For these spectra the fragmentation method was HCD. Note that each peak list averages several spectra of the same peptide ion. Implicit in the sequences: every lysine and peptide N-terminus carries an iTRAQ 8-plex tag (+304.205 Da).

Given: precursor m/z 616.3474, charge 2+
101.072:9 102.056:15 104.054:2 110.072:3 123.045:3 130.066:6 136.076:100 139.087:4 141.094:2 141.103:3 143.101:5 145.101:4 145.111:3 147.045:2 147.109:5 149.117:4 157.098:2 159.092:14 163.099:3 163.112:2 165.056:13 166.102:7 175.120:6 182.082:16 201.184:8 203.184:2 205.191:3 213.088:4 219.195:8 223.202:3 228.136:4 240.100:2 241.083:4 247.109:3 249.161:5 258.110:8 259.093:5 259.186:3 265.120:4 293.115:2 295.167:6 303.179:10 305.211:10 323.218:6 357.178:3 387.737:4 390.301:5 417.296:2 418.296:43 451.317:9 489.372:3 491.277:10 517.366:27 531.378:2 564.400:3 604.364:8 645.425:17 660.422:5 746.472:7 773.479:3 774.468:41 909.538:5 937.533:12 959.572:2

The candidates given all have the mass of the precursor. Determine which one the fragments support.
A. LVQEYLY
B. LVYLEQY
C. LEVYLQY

Option A: LVQEYLY. b and y ion matches: 7 for A, 3 for B and 2 for C.

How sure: 99%
Annotated peaks: {"101.072": "imm. Q", "102.056": "imm. E", "136.076": "imm. Y", "182.082": "y1", "228.136": "int VQ", "240.100": "int QE-H2O", "258.110": "int QE", "265.120": "int EY-CO", "293.115": "int EY", "295.167": "y2", "305.211": "whole tag", "357.178": "int VQE", "390.301": "a1", "418.296": "b1", "489.372": "a2", "517.366": "b2", "645.425": "b3", "746.472": "a4", "774.468": "b4", "909.538": "a5", "937.533": "b5"}